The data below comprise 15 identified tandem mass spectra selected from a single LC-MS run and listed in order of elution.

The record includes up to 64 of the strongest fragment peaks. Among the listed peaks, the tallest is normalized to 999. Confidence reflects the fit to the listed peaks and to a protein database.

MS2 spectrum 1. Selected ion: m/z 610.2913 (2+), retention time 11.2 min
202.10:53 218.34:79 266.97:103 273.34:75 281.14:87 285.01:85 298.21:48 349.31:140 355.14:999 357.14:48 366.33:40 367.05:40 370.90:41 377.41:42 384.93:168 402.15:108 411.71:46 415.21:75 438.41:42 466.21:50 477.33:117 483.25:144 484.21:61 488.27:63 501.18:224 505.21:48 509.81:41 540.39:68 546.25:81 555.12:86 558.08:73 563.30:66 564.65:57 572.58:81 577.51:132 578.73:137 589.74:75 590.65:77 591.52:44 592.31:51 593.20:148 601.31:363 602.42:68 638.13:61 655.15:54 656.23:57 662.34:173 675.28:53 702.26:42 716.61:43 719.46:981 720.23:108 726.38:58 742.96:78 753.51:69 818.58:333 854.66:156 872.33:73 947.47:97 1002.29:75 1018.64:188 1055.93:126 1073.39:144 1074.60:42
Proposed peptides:
1. SNAEVGNAQMAK	99%
Modified residues: none
Calculated mass: 1218.5663 Da
Explained intensity: 45%
Backbone bonds with an ion: 9 of 11
Source protein: HAMP domain-containing protein (FXB42_02620, A0A5D0WW27)
Location: 577-588
Fragment matches: 202.10: b2; 218.34: y2; 273.34: b3; 349.31: y3; 402.15: b4; 477.33: y4; 483.25: b5-H2O; 501.18: b5; 509.81: y10++; 540.39: b6-H2O; 601.31: precursor-H2O++; 662.34: y6; 719.46: y7; 726.38: b8-NH3; 818.58: y8; 947.47: y9; 1002.29: b10; 1018.64: y10; 1073.39: b11

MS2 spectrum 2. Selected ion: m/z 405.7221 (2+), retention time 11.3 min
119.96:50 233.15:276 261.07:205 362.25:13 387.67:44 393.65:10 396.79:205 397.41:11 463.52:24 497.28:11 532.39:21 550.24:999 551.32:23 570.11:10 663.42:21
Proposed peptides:
1. FISTSQK	99%
Modified residues: none
Calculated mass: 809.4283 Da
Explained intensity: 93%
Backbone bonds with an ion: 4 of 6
Fragment matches: 233.15: a2; 261.07: b2; 362.25: y3; 396.79: precursor-H2O++; 463.52: y4; 532.39: y5-H2O; 550.24: y5; 551.32: y5 13C; 663.42: y6

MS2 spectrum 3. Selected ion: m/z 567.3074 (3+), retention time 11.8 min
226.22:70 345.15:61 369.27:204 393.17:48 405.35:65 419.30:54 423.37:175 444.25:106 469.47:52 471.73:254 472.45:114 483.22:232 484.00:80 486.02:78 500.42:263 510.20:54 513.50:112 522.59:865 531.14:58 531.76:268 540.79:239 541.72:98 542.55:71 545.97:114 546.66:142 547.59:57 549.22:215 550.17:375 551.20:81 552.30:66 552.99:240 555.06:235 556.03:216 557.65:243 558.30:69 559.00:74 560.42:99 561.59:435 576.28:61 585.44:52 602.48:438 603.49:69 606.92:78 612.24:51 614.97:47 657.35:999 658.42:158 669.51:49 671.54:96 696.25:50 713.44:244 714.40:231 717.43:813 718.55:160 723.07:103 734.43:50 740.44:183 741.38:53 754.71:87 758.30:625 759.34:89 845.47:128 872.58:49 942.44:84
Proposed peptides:
1. VRTNADTPKDASVAVR	99%
Modified residues: none
Calculated mass: 1698.9013 Da
Explained intensity: 56%
Backbone bonds with an ion: 8 of 15
Fragment matches: 345.15: y3; 423.37: y8++; 444.25: y4; 471.73: y9++; 513.50: y10-H2O++ or y5-H2O; 522.59: y10++; 550.17: b10++; 561.59: precursor-H2O+++; 602.48: y6; 603.49: y6 13C; 657.35: b6; 658.42: b6 13C; 717.43: y7; 718.55: y7 13C; 723.07: y14++; 740.44: b7-H2O; 754.71: b15-H2O++; 758.30: b7; 759.34: b7 13C; 845.47: y8; 942.44: y9

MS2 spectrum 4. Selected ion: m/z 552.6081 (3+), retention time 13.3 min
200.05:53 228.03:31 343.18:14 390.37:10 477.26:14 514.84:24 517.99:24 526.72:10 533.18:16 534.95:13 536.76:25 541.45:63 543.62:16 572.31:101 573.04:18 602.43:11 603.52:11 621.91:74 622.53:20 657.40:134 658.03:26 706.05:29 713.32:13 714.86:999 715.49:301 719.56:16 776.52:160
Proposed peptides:
1. NIDAVASHASETERR	90%
Modified residues: none
Calculated mass: 1654.8023 Da
Explained intensity: 66%
Backbone bonds with an ion: 6 of 14
Source protein: Ribonuclease R (rnr, A0ABY6HIG4)
Location: 593-607
Fragment matches: 200.05: a2; 228.03: b2; 514.84: y14+++; 536.76: y9++; 572.31: y10++; 621.91: y11++; 657.40: y12++; 706.05: y13-H2O++; 714.86: y13++

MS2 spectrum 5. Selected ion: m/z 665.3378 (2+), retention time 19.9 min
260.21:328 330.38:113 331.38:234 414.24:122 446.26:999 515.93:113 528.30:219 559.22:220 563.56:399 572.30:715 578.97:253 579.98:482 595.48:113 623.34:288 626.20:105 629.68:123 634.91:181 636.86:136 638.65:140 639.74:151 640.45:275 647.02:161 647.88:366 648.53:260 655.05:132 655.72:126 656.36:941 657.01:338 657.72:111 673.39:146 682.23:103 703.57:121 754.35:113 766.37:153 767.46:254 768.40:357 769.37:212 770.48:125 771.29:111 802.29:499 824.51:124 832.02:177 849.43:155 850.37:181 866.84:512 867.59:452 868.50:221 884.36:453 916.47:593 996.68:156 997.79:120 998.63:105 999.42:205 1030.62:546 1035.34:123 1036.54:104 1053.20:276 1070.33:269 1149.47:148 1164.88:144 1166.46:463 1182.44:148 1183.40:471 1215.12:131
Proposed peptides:
1. ADLNNENLDALK	99%
Modified residues: none
Calculated mass: 1328.6572 Da
Explained intensity: 43%
Backbone bonds with an ion: 10 of 11
Fragment matches: 260.21: y2; 331.38: y3; 414.24: b4; 446.26: y4; 515.93: y9++; 528.30: b5; 559.22: y5; 572.30: y10++; 656.36: precursor-H2O++; 673.39: y6; 754.35: b7-NH3; 802.29: y7; 884.36: b8; 916.47: y8; 999.42: b9; 1030.62: y9; 1070.33: b10; 1183.40: b11

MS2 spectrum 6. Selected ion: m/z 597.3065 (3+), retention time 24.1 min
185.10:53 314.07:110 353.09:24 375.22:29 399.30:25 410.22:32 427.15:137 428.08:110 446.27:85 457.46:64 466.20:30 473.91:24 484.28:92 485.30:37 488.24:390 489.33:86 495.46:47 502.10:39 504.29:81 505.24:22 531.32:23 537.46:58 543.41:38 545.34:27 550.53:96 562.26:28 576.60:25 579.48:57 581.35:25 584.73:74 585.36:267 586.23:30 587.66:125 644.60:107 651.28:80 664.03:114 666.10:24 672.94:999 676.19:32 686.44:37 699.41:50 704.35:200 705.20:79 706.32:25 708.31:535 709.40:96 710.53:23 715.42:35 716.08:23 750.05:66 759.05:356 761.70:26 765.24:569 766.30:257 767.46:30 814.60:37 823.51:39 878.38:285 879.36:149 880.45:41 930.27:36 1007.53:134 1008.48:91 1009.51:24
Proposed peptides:
1. SGETAGTSGEGLRLEGLR	99%
Modified residues: none
Calculated mass: 1788.8966 Da
Explained intensity: 34%
Backbone bonds with an ion: 6 of 17
Source protein: Ig domain-containing protein (FXB42_07885, A0A5D0WN88)
Location: 157-174
Fragment matches: 375.22: b4; 446.27: b5; 550.53: y10++; 644.60: y12++; 664.03: y13-H2O++; 672.94: y13++; 708.31: y14++; 759.05: y15++; 823.51: y16++

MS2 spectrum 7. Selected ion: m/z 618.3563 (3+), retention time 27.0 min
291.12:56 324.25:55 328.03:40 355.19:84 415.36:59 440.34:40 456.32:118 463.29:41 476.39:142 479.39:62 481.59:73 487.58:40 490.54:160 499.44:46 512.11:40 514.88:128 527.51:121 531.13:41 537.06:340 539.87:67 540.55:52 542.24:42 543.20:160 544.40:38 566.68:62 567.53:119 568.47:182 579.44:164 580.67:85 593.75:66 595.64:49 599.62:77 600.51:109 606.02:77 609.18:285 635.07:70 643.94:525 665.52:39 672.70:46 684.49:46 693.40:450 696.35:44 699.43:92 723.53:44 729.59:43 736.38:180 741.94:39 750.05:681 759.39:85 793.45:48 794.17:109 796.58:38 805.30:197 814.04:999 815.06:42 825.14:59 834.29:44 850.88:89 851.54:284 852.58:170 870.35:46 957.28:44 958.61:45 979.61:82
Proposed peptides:
1. IIQLVEEAQSSKAPIAR	99%
Modified residues: none
Calculated mass: 1852.0418 Da
Explained intensity: 47%
Backbone bonds with an ion: 10 of 16
Fragment matches: 355.19: b3; 415.36: y8++; 456.32: y4; 479.39: y9++; 514.88: y10++; 527.51: y5; 543.20: y15+++; 567.53: b5; 579.44: y11++; 643.94: y12++; 693.40: y13++; 699.43: b13++; 750.05: y14++; 814.04: y15++

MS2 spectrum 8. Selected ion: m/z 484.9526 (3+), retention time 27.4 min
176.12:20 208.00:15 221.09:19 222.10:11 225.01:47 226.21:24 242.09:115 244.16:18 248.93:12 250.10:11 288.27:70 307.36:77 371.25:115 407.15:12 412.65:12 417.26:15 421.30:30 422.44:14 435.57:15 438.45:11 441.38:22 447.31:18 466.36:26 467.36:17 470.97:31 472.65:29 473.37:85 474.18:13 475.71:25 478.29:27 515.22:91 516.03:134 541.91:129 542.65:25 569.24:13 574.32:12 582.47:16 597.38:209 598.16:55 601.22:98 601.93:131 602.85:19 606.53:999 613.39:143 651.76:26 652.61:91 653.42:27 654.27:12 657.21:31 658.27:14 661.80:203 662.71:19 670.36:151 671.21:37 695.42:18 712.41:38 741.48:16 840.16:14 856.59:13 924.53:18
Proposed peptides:
1. LQELLDKPVELR	99%
Modified residues: none
Calculated mass: 1451.8348 Da
Explained intensity: 55%
Backbone bonds with an ion: 7 of 11
Fragment matches: 242.09: b2; 288.27: y2; 307.36: y5++; 371.25: b3 or y6++; 466.36: b4-H2O; 541.91: y9++; 597.38: b5; 606.53: y10++; 613.39: y5; 670.36: y11++; 712.41: b6

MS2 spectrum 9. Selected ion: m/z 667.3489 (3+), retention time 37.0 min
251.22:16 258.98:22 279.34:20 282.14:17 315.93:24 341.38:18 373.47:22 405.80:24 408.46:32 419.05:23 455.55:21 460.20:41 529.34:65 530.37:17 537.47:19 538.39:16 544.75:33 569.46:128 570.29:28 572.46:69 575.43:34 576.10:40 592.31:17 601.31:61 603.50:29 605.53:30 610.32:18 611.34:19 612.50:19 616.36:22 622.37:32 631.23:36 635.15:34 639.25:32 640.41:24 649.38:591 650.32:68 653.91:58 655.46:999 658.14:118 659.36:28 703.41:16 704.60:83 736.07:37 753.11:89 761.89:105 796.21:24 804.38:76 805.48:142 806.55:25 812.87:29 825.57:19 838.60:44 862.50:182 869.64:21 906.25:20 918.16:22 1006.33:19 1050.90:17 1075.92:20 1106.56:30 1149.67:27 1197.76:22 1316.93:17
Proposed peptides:
1. EFGGSDTYATSGILAAALKK	90%
Modified residues: none
Calculated mass: 1999.0262 Da
Explained intensity: 25%
Backbone bonds with an ion: 8 of 19
Source protein: Electron transfer flavoprotein small subunit (acrB_2, A0A136WBL4)
Location: 88-107
Fragment matches: 460.20: b5-H2O; 569.46: y18-H2O+++; 572.46: y12++; 601.31: y6; 653.91: y13++; 704.60: y14++; 736.07: b15++; 753.11: y15-H2O++; 761.89: y15++; 805.48: y16++; 862.50: y18++

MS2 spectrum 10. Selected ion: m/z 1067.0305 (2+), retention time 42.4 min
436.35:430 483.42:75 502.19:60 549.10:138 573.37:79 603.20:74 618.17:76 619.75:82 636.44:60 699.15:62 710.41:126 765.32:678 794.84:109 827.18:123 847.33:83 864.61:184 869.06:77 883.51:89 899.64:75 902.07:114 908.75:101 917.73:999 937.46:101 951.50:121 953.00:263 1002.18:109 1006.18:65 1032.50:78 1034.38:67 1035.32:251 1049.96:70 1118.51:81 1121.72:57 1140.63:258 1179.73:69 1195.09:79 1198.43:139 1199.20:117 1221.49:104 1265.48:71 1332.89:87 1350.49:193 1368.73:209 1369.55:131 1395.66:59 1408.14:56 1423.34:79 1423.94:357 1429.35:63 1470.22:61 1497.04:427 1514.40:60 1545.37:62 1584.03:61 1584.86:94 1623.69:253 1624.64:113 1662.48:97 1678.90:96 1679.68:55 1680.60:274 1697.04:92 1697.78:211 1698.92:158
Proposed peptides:
1. DLAPISIDEVESVESIC[Carbamidomethyl]TR	99%
Modified residues: carbamidomethylation on C17
Calculated mass: 2132.0307 Da
Explained intensity: 51%
Backbone bonds with an ion: 12 of 18
Fragment matches: 436.35: y3; 549.10: y4; 636.44: y5; 710.41: b7; 765.32: y6; 847.33: y7-NH3; 864.61: y7; 869.06: y15++; 917.73: y16++; 951.50: y8; 953.00: y17++; 1179.73: y10; 1368.73: b13; 1369.55: b13 13C; 1423.94: y12; 1584.86: b15; 1623.69: y14; 1624.64: y14 13C; 1697.78: b16; 1698.92: b16 13C

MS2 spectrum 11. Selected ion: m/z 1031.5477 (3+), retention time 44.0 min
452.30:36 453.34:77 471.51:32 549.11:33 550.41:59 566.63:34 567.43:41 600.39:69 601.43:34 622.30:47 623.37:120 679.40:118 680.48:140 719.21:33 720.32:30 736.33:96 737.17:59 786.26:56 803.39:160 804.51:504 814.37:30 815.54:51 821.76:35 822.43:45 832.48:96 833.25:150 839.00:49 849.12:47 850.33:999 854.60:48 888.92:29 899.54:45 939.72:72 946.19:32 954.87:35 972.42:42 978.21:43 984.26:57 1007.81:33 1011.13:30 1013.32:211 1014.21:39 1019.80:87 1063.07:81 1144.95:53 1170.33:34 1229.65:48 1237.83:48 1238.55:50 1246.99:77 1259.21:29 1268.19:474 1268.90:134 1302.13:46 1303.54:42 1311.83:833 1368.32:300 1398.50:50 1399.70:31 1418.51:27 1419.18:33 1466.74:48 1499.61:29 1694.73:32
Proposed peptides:
1. AAGGTISPVTISGVHMNTPWTDISVPTVVGK	90%
Modified residues: none
Calculated mass: 3091.6012 Da
Explained intensity: 36%
Backbone bonds with an ion: 9 of 30
Source protein: Cellulosome-anchoring protein (ancA_4, A0A136WF80)
Location: 1166-1196
Fragment matches: 453.34: b6-H2O; 600.39: y6; 601.43: y6 13C; 680.48: y19+++; 736.33: b9-H2O; 737.17: b9-H2O 13C; 899.54: y9; 1019.80: y19++; 1063.07: y20++; 1170.33: y22++; 1268.19: y24++; 1311.83: y25++; 1368.32: y26++; 1694.73: b18

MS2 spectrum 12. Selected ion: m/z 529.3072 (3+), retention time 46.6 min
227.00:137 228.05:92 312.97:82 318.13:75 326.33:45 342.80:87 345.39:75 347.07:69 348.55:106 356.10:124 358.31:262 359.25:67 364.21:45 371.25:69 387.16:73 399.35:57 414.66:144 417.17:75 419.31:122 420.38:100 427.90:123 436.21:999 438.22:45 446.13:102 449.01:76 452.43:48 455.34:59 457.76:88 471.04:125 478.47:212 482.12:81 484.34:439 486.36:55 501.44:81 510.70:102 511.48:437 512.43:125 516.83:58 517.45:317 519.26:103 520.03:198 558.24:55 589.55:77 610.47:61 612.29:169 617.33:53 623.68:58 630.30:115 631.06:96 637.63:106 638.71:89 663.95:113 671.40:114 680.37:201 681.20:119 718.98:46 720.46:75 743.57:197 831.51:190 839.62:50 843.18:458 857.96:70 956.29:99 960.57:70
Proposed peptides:
1. LIVDTTAELIQELK	90%
Modified residues: none
Calculated mass: 1584.8974 Da
Explained intensity: 24%
Backbone bonds with an ion: 7 of 13
Source protein: Cellulosome-anchoring protein (ancA_4, A0A136WF80)
Location: 1294-1307
Fragment matches: 227.00: b2; 326.33: b3; 371.25: y3-H2O; 517.45: y4; 612.29: y5-H2O; 630.30: y5; 663.95: b12++; 680.37: y12++; 720.46: b13++; 743.57: y6; 843.18: b8; 956.29: b9

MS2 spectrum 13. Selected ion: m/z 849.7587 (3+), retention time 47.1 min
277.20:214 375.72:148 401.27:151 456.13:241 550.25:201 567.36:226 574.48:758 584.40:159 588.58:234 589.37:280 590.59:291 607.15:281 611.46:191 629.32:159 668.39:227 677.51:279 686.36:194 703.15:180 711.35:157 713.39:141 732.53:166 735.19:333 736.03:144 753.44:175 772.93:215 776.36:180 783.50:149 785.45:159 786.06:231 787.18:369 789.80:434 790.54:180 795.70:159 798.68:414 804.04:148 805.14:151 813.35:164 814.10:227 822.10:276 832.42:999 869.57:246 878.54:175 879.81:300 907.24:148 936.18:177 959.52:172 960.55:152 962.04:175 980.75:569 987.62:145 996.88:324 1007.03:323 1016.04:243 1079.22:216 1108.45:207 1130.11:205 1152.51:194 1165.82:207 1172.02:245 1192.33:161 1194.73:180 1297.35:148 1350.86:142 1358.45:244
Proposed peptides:
1. GGKEMAEFGPDWIVAIGGGSALDAAK	90%
Modified residues: none
Calculated mass: 2546.2475 Da
Explained intensity: 28%
Backbone bonds with an ion: 7 of 25
Source protein: Iron-containing alcohol dehydrogenase (FXB42_01820, A0A5D0WWM4)
Location: 77-102
Fragment matches: 574.48: b6; 588.58: y6; 732.53: y8; 786.06: b15-H2O++; 789.80: y9; 832.42: b8-H2O; 959.52: y11; 980.75: b20++; 987.62: y20++ or b10-NH3; 1016.04: b21++; 1165.82: b24++; 1192.33: b25-H2O++

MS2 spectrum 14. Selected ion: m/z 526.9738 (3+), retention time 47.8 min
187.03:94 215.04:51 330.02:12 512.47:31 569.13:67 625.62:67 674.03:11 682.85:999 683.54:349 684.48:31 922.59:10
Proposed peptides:
1. TIDILTLTEYLKR	90%
Modified residues: none
Calculated mass: 1577.9029 Da
Explained intensity: 77%
Backbone bonds with an ion: 5 of 12
Fragment matches: 187.03: a2; 215.04: b2; 330.02: b3; 512.47: y8++; 569.13: y9++; 625.62: y10++; 682.85: y11++; 922.59: y7

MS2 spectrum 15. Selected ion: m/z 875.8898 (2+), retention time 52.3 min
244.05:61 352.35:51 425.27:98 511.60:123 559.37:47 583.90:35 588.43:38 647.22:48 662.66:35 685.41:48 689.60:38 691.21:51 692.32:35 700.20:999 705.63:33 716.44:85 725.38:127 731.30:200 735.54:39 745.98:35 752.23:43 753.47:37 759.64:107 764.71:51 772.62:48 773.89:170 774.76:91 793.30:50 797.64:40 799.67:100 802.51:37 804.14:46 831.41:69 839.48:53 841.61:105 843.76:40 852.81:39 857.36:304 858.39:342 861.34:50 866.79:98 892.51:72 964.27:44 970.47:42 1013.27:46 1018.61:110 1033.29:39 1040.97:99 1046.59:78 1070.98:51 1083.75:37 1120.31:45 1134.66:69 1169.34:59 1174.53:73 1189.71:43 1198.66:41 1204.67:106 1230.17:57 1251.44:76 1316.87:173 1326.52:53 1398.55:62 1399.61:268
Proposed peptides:
1. GFFPC[Carbamidomethyl]TAEGVMEMFK	99%
Modified residues: carbamidomethylation on C5
Calculated mass: 1749.7565 Da
Explained intensity: 34%
Backbone bonds with an ion: 6 of 14
Source protein: Bifunctional protein FolD (folD, A0A1F2PEK7)
Location: 137-151
Fragment matches: 352.35: b3; 425.27: y3; 685.41: y5; 700.20: y12++; 773.89: y13++; 841.61: y7; 866.79: precursor-H2O++; 892.51: b8-H2O; 970.47: y8; 1326.52: b12; 1399.61: y12

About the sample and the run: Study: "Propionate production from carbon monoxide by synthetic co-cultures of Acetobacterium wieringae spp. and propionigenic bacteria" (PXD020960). The study's record names Acetobacterium wieringae and Anaerotignum neopropionicum DSM 3847. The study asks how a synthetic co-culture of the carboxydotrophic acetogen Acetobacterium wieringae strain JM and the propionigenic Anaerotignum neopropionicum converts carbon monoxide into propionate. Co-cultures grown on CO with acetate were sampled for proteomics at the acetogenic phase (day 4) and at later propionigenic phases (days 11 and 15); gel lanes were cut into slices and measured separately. Sample details: strain: Acetobacterium wieringae strain JM + Anaerotignum neopropionicum DSM 3847; material: cell pellet; treatment: carbon monoxide with 20 mM acetate; medium: basal medium with 1 mM formate, 0.1 g/L yeast extract, 20 mM acetate, CO/N2/CO2 (50:30:20) headspace; time: day 4; extract: SDS lysate, in-gel trypsin digest; fraction: gel slice 1. Cleaved with trypsin. The peptide ions were fragmented by CID; the mass spectrometer was LTQ Orbitrap. Fragment m/z values are accurate only to about 0.5.